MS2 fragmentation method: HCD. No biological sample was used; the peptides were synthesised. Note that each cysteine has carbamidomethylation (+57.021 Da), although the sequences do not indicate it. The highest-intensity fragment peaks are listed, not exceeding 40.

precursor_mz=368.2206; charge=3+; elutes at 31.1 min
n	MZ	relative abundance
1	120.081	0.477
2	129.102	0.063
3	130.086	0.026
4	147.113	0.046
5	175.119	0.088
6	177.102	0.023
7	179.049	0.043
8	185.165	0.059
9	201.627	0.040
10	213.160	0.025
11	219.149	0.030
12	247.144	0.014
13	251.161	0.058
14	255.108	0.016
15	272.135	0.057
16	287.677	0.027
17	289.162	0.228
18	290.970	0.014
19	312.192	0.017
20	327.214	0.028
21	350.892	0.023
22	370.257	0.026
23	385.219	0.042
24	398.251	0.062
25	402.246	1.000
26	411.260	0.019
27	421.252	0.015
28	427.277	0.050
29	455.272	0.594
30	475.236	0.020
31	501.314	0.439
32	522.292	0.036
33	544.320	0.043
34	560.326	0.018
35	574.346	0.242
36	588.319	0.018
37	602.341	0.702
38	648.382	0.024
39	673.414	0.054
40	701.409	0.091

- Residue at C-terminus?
  R = arginine.

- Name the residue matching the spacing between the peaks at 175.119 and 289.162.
  The step is 114.043; asparagine (N) has residue mass 114.043 and matches it.

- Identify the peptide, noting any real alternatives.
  {"RIGAGFVLNR": "very high"}

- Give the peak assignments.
  y3 = 402.246, b6 = 602.341, b5 = 455.272, F immonium = 120.081, y4 = 501.314, a6 = 574.346, y2 = 289.162, b7 = 701.409, y1 = 175.119, b4 = 398.251, int. VL-CO = 185.165, y4++ = 251.161, y2-NH3 = 272.135, a7 = 673.414, a5 = 427.277, y3-NH3 = 385.219, y3++ = 201.627, int. FV-CO = 219.149, b3 = 327.214, a4 = 370.257, int. VL = 213.160, y5 = 648.382, int. FV = 247.144

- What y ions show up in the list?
  y1, y2, y3, y4 and y5.

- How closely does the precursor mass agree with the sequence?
  The m/z should be 368.2208 in theory, so the error is -0.7 ppm.

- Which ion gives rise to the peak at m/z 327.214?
  The ion b3 accounts for m/z 327.214: the first 3 residues (RIG), charge 1+.

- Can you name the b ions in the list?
  b3, b4, b5, b6 and b7.